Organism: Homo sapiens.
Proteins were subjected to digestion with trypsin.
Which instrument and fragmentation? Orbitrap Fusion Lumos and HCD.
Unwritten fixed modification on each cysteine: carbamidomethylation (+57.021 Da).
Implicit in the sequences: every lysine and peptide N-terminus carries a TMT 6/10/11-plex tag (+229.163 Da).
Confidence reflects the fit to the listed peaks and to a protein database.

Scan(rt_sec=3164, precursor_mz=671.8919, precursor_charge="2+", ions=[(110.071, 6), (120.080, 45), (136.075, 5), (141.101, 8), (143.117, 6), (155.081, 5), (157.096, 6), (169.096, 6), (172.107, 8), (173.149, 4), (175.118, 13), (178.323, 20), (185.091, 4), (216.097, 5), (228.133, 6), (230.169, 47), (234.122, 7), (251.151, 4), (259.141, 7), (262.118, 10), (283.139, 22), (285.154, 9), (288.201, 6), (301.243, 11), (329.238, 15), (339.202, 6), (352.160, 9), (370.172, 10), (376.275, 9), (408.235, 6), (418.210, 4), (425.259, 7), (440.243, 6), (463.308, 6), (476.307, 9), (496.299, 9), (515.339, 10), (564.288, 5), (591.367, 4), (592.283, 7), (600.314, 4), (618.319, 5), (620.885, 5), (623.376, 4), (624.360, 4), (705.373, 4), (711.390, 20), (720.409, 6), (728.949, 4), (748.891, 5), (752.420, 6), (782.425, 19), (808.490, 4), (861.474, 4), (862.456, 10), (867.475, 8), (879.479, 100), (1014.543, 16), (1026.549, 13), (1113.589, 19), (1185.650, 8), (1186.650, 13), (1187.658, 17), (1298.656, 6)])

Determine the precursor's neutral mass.
Evaluating 2 × (m/z − 1.00728) gives 1341.769 Da.

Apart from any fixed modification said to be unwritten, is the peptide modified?
No modification to report.

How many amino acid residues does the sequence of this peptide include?
Length: 7 residues.

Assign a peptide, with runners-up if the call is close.
VFFEQSK - 0.99

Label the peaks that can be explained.
| m/z | ion |
|---|---|
| 120.080 | imm(F) |
| 230.169 | cleaved tag |
| 301.243 | a1 |
| 329.238 | b1 |
| 376.275 | y1 |
| 463.308 | y2 |
| 476.307 | b2 |
| 591.367 | y3 |
| 623.376 | b3 |
| 720.409 | y4 |
| 752.420 | b4 |
| 862.456 | b5-H2O |
| 867.475 | y5 |
| 1014.543 | y6 |

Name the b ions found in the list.
b1, b2, b3 and b4.

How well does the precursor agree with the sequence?
The calculated value is m/z 671.8922, and the resulting error is -0.4 ppm.

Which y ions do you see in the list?
y1, y2, y3, y4, y5 and y6.

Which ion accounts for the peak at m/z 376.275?
That peak, m/z 376.275, is y1: the last residue (K), charge 1+.